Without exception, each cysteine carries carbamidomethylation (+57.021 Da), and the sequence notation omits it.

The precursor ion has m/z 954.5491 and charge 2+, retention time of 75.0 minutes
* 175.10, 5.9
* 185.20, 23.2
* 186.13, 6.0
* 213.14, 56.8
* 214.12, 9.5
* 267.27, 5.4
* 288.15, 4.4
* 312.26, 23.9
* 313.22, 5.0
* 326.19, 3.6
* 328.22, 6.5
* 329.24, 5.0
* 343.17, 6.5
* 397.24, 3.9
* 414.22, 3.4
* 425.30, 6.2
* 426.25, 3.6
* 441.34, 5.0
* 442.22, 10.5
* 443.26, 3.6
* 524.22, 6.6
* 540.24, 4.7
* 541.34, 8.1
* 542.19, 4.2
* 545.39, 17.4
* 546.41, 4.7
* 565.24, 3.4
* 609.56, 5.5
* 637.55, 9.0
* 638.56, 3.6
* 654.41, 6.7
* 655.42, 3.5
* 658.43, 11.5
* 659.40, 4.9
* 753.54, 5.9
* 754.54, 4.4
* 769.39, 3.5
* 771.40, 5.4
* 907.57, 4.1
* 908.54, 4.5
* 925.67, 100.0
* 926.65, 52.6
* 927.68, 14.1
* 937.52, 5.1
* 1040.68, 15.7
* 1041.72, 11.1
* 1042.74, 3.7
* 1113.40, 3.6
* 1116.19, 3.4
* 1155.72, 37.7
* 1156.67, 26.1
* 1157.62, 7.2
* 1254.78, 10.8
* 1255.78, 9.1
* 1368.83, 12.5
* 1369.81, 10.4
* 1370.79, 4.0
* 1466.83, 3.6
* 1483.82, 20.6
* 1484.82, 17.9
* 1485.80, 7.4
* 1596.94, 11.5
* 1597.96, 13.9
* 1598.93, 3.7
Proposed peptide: VLVLDNVDDPGLLGTVLR 99%
Calculated mass: 1907.0728 Da
Mass error: +5.7 ppm
Explained intensity: 75%
Interpreted peaks:
  925.67 y9
  213.14 b2
  926.65 y9 M+1
  1155.72 y11
  1156.67 y11 M+1
  312.26 b3
  185.20 a2
  1483.82 y14
  1484.82 y14 M+1
  545.39 y5
  1040.68 y10
  1597.96 y15 M+1
  1368.83 y13
  1596.94 y15
  658.43 y6
  1041.72 y10 M+1
  1254.78 y12
  1369.81 y13 M+1
  1255.78 y12 M+1
  637.55 b6-NH3
  654.41 b6
  425.30 b4
  175.10 y1
  659.40 y6 M+1
  546.41 y5 M+1
  908.54 y9-NH3
  288.15 y2
  907.57 y9-H2O
  638.56 b6-NH3 M+1
  1466.83 y14-NH3
  655.42 b6 M+1

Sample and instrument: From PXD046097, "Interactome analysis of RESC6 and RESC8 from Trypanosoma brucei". Taxonomy: Trypanosoma brucei. Experimental condition: strain: procyclic form 29-13; material: mitochondrial extract; extract: streptavidin pulldown of biotinylated proteins; genotype: RESC6-TurboID, RESC14 RNAi. The protein sample was treated with trypsin for digestion. Spectra were acquired by HCD fragmentation; the instrument was Orbitrap Fusion Lumos. Expect fragment mass errors of up to 0.5 m/z.